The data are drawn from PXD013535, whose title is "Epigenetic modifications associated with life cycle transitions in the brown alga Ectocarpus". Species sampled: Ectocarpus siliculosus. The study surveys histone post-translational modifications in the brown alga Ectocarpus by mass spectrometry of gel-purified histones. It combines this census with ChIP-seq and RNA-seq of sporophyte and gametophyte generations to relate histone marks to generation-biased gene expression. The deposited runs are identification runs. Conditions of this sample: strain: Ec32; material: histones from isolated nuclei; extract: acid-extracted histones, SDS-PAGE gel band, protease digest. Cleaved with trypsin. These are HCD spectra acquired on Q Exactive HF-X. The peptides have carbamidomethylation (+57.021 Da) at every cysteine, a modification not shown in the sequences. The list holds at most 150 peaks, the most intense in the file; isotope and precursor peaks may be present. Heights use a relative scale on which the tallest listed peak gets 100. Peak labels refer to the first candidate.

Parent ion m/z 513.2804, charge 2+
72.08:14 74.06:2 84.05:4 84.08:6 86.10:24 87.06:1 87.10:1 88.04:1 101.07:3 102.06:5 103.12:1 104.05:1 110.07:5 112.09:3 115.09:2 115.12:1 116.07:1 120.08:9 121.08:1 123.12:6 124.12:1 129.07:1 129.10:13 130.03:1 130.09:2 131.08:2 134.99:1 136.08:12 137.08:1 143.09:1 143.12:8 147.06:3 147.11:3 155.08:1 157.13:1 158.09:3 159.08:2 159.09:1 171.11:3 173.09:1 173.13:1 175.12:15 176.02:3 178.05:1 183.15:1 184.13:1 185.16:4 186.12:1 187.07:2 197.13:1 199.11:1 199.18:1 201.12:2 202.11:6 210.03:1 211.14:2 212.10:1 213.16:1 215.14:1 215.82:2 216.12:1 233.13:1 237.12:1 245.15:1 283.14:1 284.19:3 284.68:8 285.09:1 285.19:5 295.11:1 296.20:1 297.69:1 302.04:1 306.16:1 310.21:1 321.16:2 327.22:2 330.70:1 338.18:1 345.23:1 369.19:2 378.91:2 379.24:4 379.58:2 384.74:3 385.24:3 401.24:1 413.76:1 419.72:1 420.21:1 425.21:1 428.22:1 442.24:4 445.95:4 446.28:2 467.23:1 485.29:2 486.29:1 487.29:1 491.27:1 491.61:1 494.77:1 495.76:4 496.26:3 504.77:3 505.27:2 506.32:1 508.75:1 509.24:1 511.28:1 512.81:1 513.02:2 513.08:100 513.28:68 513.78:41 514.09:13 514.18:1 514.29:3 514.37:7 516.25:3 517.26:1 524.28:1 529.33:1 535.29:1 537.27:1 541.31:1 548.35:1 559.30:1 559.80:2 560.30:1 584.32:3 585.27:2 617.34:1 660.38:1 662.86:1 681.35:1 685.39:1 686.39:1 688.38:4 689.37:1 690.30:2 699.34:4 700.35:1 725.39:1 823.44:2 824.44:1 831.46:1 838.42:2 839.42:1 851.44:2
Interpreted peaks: 72.08 -> immonium V, 86.10 -> immonium L/I, 87.10 -> immonium L/I 13C, 88.04 -> immonium D, 112.09 -> immonium R-NH3, 120.08 -> immonium F, 121.08 -> immonium F 13C, 136.08 -> immonium Y, 137.08 -> immonium Y 13C, 143.12 -> a2, 158.09 -> y1-NH3, 171.11 -> b2, 175.12 -> y1, 321.16 -> y2-NH3, 327.22 -> b3, 338.18 -> y2, 419.72 -> y6-NH3 2+, 425.21 -> b4-NH3, 428.22 -> y6 2+, 442.24 -> b4, 504.77 -> p-NH3 2+, 505.27 -> p-NH3 2+ 13C, 513.28 -> p 2+, 513.78 -> p 2+ 13C, 514.29 -> p 2+ 13C2, 524.28 -> b5-NH3, 541.31 -> b5, 584.32 -> y4, 660.38 -> a6, 688.38 -> b6, 689.37 -> b6 13C, 699.34 -> y5, 700.35 -> y5 13C, 823.44 -> a7, 824.44 -> a7 13C, 838.42 -> y6-NH3, 851.44 -> b7
Possible identities:
- GLRDVFYR (prob. 99%)
PTMs: none; Error: +0.8 ppm; Intensity explained: 43%; Bond coverage: 6 of 7; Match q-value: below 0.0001; Protein: Cytochrome c peroxidase, mitochondrial (Esi_0009_0009, D8LTK5); Species: Ectocarpus siliculosus; Residues the ladder does not order: G1-L2